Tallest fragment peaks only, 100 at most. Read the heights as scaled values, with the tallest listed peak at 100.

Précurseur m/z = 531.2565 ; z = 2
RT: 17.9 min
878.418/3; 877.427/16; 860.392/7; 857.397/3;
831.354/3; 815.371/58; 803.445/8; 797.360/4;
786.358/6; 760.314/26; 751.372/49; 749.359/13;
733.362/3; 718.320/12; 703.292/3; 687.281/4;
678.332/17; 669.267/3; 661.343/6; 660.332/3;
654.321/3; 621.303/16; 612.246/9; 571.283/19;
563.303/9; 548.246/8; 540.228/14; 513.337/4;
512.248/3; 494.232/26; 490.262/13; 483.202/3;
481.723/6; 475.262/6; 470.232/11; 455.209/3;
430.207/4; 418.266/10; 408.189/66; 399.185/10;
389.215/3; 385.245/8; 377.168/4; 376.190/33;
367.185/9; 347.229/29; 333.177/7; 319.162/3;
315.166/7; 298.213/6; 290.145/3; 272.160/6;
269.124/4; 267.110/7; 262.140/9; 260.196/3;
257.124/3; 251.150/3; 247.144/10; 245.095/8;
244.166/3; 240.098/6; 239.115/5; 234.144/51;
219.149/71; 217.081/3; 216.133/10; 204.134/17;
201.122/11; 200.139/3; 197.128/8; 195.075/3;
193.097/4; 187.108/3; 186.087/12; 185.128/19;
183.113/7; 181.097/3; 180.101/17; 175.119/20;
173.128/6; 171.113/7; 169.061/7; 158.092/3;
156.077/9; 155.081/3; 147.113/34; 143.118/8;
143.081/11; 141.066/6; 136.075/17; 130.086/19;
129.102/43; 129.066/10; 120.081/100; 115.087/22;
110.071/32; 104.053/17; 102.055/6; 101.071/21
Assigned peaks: 147.11 (y1 +K); 204.13 (y2 +G); 333.18 (y3 +E); 470.23 (y4 +H); 571.28 (y5 +T); 718.32 (y6 +M(+15.99)); 815.37 (y7 +P); 408.19 (y7++); 481.72 (y8++ +F); 247.14 (b2 +VF); 129.10 (y1-H2O); 130.09 (y1-NH3); 187.11 (y2-NH3); 315.17 (y3-H2O); 654.32 (y6-CH4SO); 751.37 (y7-CH4SO); 797.36 (y7-H2O); 376.19 (y7-CH4SO++); 399.19 (y7-H2O++); 219.15 (a2); 483.20 (int. PM(+15.99)TH); 612.25 (int. PM(+15.99)THE); 669.27 (int. PM(+15.99)THEG); 102.06 (imm(E)); 104.05 (imm(M)); 110.07 (imm(H)); 120.08 (imm(F))
Call: VFPM(+15.99)THEGK
Estimated probability: 0.99
Formula: C47H72N12O14S | Theoretical neutral mass: 1060.5012 Da | Mass error: -2.6 ppm | Matched intensity: 50% | Bond coverage: 8 of 8 | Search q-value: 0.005 | Protein match: Transcription elongation factor GreA (greA, A0A9Q3LFC9) | Protein positions: 6-14

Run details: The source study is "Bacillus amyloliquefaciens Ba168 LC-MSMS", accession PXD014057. This sample is of Bacillus amyloliquefaciens origin. Culture supernatant proteins precipitated with ammonium sulfate, FASP digestion with trypsin, C18 desalting; nanoLC-MS/MS on C18 (60 min gradient) with Q Exactive, positive mode, data-dependent top10 HCD. Sample details: strain: Ba168 (CGMCC 6462); material: culture supernatant proteins; medium: inorganic nitrogen medium (glucose, ammonium sulfate); time: 72 h; extract: ammonium sulfate precipitate, tryptic digest. The enzyme used for digestion was trypsin. Measurements were performed with Q Exactive as the instrument.